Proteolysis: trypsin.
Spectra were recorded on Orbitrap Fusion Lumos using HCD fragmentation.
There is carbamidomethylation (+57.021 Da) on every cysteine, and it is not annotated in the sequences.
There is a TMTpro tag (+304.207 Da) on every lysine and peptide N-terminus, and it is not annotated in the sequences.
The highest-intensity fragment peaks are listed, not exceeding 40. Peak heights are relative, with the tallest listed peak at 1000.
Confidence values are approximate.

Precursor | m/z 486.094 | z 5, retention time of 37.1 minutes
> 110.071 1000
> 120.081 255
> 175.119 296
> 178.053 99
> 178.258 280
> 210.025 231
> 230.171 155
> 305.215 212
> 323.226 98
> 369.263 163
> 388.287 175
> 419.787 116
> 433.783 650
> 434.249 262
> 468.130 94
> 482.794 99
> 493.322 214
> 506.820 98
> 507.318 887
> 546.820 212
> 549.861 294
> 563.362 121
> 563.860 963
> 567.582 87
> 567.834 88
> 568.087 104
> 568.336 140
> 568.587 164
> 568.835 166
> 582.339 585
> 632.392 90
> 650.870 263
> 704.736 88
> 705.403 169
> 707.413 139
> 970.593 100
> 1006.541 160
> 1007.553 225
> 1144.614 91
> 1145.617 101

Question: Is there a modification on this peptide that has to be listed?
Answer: No.

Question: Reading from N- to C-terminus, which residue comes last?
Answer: Arginine [R].

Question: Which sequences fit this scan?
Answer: KEFLHAQEEVKR
Assignment confidence: high

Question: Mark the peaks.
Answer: imm(H) (110.071); imm(F) (120.081); y1 (175.119); whole tag (305.215); b1^2 (369.263); b2^2 (433.783); y8^3 (434.249); y5^2 (482.794); b3^2 (507.318); y6^2 (546.820); b4^2 (563.860); y7^2 (582.339); b5^2 (632.392); y8^2 (650.870); y9^2 (707.413)

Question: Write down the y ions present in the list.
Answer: y1, y5, y6, y7, y8 and y9.